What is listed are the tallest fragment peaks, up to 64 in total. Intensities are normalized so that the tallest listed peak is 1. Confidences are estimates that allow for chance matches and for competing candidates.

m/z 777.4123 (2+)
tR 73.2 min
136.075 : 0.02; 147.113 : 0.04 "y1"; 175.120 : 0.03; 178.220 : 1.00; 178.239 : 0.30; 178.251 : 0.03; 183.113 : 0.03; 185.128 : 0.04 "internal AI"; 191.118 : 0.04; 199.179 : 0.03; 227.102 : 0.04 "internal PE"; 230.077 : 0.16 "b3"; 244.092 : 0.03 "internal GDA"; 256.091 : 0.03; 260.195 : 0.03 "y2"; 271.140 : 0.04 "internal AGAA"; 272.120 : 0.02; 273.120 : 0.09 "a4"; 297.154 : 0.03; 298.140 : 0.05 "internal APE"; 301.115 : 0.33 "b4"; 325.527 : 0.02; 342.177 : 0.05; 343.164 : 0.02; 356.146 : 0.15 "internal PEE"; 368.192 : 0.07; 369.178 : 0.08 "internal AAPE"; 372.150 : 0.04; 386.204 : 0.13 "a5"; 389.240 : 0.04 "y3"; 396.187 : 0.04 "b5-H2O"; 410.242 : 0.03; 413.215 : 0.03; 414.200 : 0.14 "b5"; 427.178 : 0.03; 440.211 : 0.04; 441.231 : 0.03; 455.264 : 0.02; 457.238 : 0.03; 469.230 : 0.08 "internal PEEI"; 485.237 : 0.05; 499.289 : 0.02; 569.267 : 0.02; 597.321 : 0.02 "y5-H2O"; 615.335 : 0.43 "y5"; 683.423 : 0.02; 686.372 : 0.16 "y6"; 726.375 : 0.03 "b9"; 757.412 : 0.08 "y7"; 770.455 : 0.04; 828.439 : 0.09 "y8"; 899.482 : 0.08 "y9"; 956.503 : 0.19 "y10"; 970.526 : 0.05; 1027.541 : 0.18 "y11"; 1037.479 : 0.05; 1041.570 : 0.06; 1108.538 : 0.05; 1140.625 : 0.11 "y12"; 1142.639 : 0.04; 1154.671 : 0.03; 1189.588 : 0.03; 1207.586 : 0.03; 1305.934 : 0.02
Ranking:
1) GGDAIIAGAAAAPEEIK (confidence 99%)
Mods: none
Molecular formula: C67H112N18O24
Theoretical neutral mass: 1552.8097 Da
Bonds covered: 13 of 16
Termini: one end was not made by the enzyme

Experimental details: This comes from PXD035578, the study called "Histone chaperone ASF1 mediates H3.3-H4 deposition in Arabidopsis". Sample from Arabidopsis thaliana. Conditions of this sample: strain: Col-0; method: IP-MS, 140 min gradient, Orbitrap. Digestion enzyme: trypsin. Fragment ions were generated by HCD.